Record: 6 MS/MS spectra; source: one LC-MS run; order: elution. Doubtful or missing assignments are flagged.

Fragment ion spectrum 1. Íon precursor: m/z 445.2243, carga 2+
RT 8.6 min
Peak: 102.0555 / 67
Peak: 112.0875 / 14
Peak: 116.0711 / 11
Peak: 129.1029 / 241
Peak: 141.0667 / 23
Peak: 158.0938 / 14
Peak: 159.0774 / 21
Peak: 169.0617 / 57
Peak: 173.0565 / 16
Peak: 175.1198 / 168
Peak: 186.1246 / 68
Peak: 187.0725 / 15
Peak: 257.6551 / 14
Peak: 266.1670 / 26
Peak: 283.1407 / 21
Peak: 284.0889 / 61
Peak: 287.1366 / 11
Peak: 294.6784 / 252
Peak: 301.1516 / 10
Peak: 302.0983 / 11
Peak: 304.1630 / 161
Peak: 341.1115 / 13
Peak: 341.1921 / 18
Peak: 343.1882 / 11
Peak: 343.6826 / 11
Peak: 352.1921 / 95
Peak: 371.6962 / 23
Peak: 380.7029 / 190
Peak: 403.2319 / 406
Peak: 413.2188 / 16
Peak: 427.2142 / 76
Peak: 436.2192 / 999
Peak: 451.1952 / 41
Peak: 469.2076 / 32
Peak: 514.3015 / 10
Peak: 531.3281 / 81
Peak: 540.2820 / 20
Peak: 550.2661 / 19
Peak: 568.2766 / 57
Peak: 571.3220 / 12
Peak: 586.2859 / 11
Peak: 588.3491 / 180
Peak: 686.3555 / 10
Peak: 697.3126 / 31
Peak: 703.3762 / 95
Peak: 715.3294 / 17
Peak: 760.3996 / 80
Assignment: EGDGKVER
ID confidence: 0.99
Calculated monoisotopic mass: 888.4301 Da
Backbone bonds with an ion: 7 of 7
Annotated peaks:
102.06 → a1
112.09 → imm. R-NH3
158.09 → y1-NH3
159.08 → a2
169.06 → b2-H2O
173.06 → int(GD)
175.12 → y1
186.12 → int(GK)
187.07 → b2
257.66 → y4-NH3 2+
266.17 → y4 2+
284.09 → b3-H2O
287.14 → y2-NH3
294.68 → y5 2+
301.15 → int(DGK)
302.10 → b3
304.16 → y2
341.11 → b4-H2O
343.19 → y6-H2O 2+
343.68 → y6-NH3 2+
352.19 → y6 2+
371.70 → y7-H2O 2+
380.70 → y7 2+
403.23 → y3
436.22 → prec-H2O 2+
469.21 → b5-H2O
514.30 → y4-NH3
531.33 → y4
568.28 → b6-H2O
571.32 → y5-NH3
586.29 → b6
588.35 → y5
686.36 → y6-NH3
697.31 → b7-H2O
703.38 → y6
715.33 → b7
760.40 → y7

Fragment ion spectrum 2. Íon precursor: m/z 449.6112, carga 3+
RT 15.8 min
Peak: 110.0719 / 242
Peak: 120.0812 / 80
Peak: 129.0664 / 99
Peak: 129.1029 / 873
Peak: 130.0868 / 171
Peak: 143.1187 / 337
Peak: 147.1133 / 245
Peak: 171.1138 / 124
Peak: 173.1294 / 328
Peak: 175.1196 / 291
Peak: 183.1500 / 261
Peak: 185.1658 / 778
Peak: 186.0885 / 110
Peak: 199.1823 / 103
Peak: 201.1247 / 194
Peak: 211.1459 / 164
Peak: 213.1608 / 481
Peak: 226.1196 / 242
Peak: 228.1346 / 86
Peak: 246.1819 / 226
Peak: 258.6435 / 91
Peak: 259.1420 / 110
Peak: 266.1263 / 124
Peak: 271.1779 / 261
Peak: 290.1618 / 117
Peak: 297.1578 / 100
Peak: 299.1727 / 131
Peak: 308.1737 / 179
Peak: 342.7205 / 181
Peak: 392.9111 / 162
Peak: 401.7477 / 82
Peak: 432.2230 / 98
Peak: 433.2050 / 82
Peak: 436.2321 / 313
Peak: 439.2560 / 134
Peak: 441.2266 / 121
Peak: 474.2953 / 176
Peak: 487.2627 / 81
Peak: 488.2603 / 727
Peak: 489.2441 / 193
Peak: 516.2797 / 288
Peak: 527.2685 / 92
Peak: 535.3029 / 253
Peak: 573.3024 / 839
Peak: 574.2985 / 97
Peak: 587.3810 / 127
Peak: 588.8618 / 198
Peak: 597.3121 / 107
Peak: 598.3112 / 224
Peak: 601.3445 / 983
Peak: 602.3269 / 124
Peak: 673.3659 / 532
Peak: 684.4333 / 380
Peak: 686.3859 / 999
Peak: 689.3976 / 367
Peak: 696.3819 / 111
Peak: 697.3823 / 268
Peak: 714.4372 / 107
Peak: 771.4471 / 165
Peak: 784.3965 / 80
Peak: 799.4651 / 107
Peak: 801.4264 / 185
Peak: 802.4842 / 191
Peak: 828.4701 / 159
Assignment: GLHQVKPLVEVK
ID confidence: 0.99
Calculated monoisotopic mass: 1345.8082 Da
Backbone bonds with an ion: 9 of 11
Annotated peaks:
110.07 → imm. H
129.10 → y1-H2O
130.09 → y1-NH3
143.12 → a2
147.11 → y1
171.11 → b2
246.18 → y2
290.16 → b3-H2O
308.17 → b3
342.72 → y6 2+
392.91 → y10 3+
436.23 → b4
439.26 → int(PLVE)
474.30 → y4
535.30 → b5
587.38 → y5
588.86 → y10 2+
684.43 → y6

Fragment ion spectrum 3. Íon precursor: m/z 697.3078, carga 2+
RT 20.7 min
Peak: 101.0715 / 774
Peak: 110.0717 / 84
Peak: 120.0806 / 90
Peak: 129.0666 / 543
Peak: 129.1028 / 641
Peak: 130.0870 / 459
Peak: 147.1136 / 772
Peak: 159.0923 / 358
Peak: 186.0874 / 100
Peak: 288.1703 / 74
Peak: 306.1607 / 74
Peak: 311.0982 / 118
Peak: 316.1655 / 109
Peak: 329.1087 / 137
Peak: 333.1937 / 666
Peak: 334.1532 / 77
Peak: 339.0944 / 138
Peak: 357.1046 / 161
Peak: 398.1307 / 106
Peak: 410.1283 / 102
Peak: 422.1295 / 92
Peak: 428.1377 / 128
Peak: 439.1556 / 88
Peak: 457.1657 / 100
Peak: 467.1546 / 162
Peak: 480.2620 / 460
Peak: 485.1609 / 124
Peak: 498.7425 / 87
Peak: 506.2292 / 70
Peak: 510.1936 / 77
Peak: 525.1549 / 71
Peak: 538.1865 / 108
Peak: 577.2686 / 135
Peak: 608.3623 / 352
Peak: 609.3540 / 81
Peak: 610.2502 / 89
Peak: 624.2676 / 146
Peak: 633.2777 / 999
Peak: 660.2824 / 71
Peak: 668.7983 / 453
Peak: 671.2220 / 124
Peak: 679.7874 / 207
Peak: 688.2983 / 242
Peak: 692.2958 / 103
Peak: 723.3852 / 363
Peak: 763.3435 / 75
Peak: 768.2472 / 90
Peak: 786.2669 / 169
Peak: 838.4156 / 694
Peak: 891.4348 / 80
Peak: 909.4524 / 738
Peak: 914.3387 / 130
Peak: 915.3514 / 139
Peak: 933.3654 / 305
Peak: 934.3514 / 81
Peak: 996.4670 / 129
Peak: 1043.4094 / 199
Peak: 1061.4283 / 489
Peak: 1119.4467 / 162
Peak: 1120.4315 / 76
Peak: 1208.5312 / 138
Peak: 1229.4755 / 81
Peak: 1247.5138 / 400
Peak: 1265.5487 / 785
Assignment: GAGDD(-h2o)SADDKFWK
ID confidence: 0.45
Not ruled out: GAGD(-h2o)DSADDKFWK, probability 0.40
Same sequence; the site is what is uncertain.
Annotated peaks (first sequence):
101.07 → a2
120.08 → imm. F
129.07 → b2
129.10 → y1-H2O
130.09 → y1-NH3
147.11 → y1
159.09 → imm. W
186.09 → b3
316.17 → y2-NH3
333.19 → y2
357.10 → int(GDD(-h2o)S)
398.13 → b5
467.15 → b6-H2O
480.26 → y3
485.16 → b6
498.74 → y8 2+
506.23 → int(DDKF)
538.19 → b7-H2O
608.36 → y4
624.27 → y11-H2O 2+
633.28 → y11 2+
660.28 → y12-NH3 2+
668.80 → y12 2+
671.22 → b8
688.30 → prec-H2O 2+
723.39 → y5
768.25 → b9-H2O
786.27 → b9
838.42 → y6
891.43 → y7-H2O
909.45 → y7
914.34 → b10
996.47 → y8
1043.41 → b11-H2O
1061.43 → b11
1208.53 → y10
1229.48 → b12-H2O
1247.51 → b12
1265.55 → y11

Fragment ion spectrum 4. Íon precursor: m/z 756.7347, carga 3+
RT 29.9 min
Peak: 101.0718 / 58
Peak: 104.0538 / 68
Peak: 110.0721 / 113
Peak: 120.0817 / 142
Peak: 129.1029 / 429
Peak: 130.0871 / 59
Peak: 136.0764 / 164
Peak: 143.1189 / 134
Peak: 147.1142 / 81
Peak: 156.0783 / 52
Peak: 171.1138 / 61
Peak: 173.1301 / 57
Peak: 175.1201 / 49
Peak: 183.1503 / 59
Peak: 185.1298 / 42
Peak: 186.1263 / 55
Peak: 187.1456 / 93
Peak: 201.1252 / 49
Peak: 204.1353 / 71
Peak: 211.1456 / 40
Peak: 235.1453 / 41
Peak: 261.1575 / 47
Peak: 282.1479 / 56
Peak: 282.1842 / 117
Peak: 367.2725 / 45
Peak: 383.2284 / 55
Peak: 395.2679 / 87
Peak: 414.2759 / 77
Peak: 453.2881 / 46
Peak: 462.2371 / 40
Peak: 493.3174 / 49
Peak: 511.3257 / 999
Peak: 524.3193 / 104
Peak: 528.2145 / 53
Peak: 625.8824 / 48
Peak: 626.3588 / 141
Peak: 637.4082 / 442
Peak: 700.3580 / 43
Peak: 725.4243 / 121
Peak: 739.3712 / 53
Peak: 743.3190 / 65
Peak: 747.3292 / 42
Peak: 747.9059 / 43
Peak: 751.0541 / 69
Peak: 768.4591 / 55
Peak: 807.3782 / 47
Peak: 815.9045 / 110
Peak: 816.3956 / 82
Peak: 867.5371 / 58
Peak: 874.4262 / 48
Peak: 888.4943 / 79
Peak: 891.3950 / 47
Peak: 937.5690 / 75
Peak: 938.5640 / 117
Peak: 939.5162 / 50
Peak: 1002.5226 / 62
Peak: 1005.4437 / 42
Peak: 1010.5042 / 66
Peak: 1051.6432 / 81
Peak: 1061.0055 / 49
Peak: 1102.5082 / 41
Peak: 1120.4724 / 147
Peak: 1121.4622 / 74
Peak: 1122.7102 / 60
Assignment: GGKPLALPPSMDTNYVDPPLGK picked at isotope +1
ID confidence: 0.98
Calculated monoisotopic mass: 2266.1668 Da
Backbone bonds with an ion: 11 of 21
Annotated peaks:
104.05 → imm. M
129.10 → y1-H2O
130.09 → y1-NH3
136.08 → imm. Y
143.12 → int(LG-CO)
147.11 → y1
171.11 → int(LG)
183.15 → int(PL-CO)
185.13 → int(LA)
186.13 → y2-H2O
204.14 → y2
211.15 → int(PL)
282.15 → int(PPS)
282.18 → int(PLA)
395.27 → int(PLAL)
414.28 → y4
453.29 → b5
511.33 → y5
524.32 → b6
528.21 → int(PPSMD)
626.36 → y6
637.41 → b7
725.42 → y7
807.38 → y15-NH3 2+
815.90 → y15 2+
888.49 → y8
1002.52 → y9

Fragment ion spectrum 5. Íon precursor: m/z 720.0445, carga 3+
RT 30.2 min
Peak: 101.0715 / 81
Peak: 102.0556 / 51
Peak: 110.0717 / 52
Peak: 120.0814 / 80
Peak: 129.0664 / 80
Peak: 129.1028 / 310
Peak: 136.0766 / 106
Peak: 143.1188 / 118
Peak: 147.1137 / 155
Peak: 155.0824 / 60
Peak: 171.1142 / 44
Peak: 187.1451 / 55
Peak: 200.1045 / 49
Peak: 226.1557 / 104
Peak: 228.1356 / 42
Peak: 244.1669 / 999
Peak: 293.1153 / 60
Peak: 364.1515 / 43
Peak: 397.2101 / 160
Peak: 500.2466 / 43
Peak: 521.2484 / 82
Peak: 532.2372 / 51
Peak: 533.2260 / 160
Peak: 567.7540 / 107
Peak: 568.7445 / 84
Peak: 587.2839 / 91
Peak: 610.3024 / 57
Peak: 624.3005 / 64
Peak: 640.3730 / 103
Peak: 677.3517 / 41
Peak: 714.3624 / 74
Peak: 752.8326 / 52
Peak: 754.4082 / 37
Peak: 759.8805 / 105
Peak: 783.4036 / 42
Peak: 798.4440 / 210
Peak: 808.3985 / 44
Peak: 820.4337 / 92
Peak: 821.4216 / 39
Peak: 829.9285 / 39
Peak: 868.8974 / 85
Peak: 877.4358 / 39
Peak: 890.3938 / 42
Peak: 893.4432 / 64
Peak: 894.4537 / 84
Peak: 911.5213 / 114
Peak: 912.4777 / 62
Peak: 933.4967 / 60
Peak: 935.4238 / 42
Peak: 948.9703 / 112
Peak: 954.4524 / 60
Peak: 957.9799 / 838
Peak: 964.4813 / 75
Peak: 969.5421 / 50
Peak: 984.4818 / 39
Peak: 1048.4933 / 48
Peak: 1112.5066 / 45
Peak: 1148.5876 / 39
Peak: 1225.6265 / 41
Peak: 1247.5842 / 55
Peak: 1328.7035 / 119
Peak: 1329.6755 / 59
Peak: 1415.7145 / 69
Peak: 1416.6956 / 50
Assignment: GAAGDKSPVEEALIGTPIADPK and a sodium ion in place of a proton (+21.982 Da), position not fixed by the fragments
ID confidence: 0.90
Annotated peaks:
101.07 → a2
102.06 → imm. E
129.07 → b2
129.10 → y1-H2O
143.12 → int(IG-CO)
147.11 → y1
171.11 → int(IG)
200.10 → b3
226.16 → y2-H2O
244.17 → y2
397.21 → int(PIAD)
500.25 → b6
532.24 → b11 2+
567.75 → b12 2+
587.28 → b7
624.30 → b13 2+
640.37 → y6
677.35 → y20 3+
714.36 → prec-NH3 3+
759.88 → b16 2+
783.40 → b9
798.44 → y8
808.40 → b17 2+
821.42 → y16-NH3 2+
829.93 → y16 2+
911.52 → y9
948.97 → b20-H2O 2+
957.98 → b20 2+
1247.58 → b13

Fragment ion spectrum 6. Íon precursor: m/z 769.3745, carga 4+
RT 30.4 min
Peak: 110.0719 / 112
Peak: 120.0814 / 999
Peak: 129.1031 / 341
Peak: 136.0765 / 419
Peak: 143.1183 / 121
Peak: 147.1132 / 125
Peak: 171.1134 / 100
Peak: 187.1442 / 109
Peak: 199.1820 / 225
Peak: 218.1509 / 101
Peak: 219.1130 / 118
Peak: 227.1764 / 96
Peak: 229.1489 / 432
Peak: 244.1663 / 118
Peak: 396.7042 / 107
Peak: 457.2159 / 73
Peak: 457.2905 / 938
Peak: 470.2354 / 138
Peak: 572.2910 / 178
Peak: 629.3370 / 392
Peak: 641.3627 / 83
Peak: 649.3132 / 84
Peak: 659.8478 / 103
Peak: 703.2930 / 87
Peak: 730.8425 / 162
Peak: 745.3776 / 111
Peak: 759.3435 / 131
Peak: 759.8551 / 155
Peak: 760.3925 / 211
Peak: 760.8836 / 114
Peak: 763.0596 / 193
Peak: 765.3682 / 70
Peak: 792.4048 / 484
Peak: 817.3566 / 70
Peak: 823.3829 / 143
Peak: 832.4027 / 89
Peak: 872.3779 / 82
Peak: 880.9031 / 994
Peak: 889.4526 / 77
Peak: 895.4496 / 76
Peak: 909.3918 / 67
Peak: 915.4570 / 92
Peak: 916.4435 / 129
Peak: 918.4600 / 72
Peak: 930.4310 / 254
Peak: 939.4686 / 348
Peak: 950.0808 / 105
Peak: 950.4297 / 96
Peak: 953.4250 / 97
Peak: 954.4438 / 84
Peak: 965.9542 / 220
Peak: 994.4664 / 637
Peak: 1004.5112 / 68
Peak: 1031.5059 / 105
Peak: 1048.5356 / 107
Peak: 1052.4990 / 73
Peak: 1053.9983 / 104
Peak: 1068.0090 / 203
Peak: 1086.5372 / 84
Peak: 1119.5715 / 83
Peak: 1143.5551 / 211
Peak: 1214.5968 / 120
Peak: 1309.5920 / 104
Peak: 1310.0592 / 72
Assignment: LIEHSGRPEDYYGQN(deam)VAGFFYGDPGRK picked at isotope +1
ID confidence: 0.90
Calculated monoisotopic mass: 3072.4366 Da
Backbone bonds with an ion: 14 of 26
Annotated peaks:
110.07 → imm. H
120.08 → imm. F
129.10 → y1-H2O
136.08 → imm. Y
143.12 → int(VA-CO)
147.11 → y1
171.11 → int(VA)
199.18 → a2
227.18 → b2
229.15 → y4 2+
396.70 → y7 2+
457.29 → y4
470.24 → y8 2+
572.29 → y10 2+
629.34 → y6
649.31 → b11 2+
730.84 → b12 2+
759.34 → b13 2+
792.40 → y7
823.38 → b14 2+
872.38 → b15-NH3 2+
880.90 → b15 2+
930.43 → b16 2+
939.47 → y8
965.95 → b17 2+
994.47 → b18 2+
1068.01 → b19 2+
1086.54 → y9
1143.56 → y10
1214.60 → y11

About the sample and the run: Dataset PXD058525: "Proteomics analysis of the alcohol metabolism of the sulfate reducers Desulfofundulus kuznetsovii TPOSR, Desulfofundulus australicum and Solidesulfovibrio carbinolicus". Recorded for this sample: material: cells; genotype: wild type; treatment: electron donor: methanol; dose: 20 mM; medium: sulfate basal medium with cobalt and vitamin B12; time: mid-exponential phase. Enzymatic digestion was performed using trypsin. Instrument: Orbitrap Exploris 480 (fragmentation by HCD).